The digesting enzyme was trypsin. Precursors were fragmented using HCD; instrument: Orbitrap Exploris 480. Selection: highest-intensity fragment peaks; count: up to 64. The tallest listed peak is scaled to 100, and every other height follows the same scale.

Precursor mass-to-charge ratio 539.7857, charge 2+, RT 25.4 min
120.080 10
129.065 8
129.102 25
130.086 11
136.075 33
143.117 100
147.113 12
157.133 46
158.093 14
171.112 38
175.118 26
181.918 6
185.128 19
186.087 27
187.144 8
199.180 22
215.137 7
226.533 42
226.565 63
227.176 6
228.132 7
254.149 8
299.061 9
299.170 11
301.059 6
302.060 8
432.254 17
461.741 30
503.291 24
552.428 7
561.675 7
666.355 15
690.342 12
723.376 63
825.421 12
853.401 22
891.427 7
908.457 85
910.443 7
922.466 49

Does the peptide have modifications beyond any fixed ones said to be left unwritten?
Nope.

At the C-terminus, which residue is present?
R (arginine).

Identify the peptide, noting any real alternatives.
AVGQGYASGLR - 99%

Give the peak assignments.
immonium Y at 136.075 | a2+ at 143.117 | y1-NH3+ at 158.093 | b2+ at 171.112 | y1+ at 175.118 | int. GQ at 186.087 | b3+ at 228.132 | y4+ at 432.254 | y5+ at 503.291 | y6+ at 666.355 | y7+ at 723.376 | y9-NH3+ at 891.427 | y9+ at 908.457

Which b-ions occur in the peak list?
b2 and b3.

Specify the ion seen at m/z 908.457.
That peak, m/z 908.457, is y9+: the last 9 residues (GQGYASGLR), charge 1+.

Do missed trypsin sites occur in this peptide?
Count: 0.

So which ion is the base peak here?
m/z 143.117: a2+, the first 2 residues (AV), charge 1+, minus CO.